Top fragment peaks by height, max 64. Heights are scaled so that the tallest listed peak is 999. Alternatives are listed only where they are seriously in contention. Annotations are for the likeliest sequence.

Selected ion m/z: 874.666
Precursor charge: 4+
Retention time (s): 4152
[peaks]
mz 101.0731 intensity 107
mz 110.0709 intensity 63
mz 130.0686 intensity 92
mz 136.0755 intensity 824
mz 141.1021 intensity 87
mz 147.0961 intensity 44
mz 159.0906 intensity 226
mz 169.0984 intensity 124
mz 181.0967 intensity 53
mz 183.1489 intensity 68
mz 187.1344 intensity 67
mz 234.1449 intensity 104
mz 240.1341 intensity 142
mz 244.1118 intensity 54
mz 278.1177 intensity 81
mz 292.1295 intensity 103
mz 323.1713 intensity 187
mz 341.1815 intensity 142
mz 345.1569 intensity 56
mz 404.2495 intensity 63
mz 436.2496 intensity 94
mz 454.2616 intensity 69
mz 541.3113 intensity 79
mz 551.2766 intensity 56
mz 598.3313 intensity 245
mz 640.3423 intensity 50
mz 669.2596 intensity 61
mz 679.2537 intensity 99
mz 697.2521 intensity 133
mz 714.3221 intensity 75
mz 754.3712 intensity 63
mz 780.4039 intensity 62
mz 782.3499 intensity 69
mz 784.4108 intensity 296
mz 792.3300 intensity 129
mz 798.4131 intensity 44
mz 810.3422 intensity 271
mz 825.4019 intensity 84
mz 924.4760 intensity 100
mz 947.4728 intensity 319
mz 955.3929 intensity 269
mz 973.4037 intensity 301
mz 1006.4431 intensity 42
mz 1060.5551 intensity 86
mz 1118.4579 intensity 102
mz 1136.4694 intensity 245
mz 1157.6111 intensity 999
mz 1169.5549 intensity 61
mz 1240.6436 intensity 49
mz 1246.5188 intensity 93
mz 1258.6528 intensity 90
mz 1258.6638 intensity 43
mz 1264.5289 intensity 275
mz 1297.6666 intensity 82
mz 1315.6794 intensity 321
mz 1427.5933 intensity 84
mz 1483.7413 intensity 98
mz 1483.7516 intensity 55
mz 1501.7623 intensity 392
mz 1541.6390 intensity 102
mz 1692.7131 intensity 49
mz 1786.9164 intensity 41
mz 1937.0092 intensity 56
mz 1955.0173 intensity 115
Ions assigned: 234.1449 -> y2, 404.2495 -> y4, 541.3113 -> y5, 598.3313 -> y6, 784.4108 -> y7, 947.4728 -> y8, 1060.5551 -> y9, 1157.6111 -> y10, 1258.6528 -> y11, 1315.6794 -> y12, 1501.7623 -> y13, 1786.9164 -> y16, 1955.0173 -> y18, 697.2521 -> b5, 810.3422 -> b6, 973.4037 -> b7, 1136.4694 -> b8, 1264.5289 -> b9, 1427.5933 -> b10, 1541.6390 -> b11, 1240.6436 -> y11-H2O, 1297.6666 -> y12-H2O, 1483.7516 -> y13-H2O, 1937.0092 -> y18-H2O, 679.2537 -> b5-H2O, 792.3300 -> b6-H2O, 955.3929 -> b7-H2O, 1118.4579 -> b8-H2O, 1246.5188 -> b9-H2O, 1692.7131 -> b13-NH3, 669.2596 -> a5, 782.3499 -> a6, 141.1021 -> internal PA-CO, 169.0984 -> internal PA, 240.1341 -> internal PAA, 292.1295 -> internal YQ, 341.1815 -> internal PAAT, 345.1569 -> internal WGT, 640.3423 -> internal PAATIW, 754.3712 -> internal PLYWGH, 110.0709 -> imm H, 136.0755 -> imm Y, 159.0906 -> imm W
Best candidate: EEDWHLYYQYNPAATIWGTPLYWGHAVSK - 99%
Modifications: none
Elemental formula: C167H223N39O45
Share of listed intensity explained: 83%
Bond coverage: 19 of 28
Precursor neutral mass: 3494.635 Da
Order not fixed by the main ion series: E1-H5, P12-A13, A14-I16, A26-V27, S28-K29

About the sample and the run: Peptides were produced with trypsin as the protease.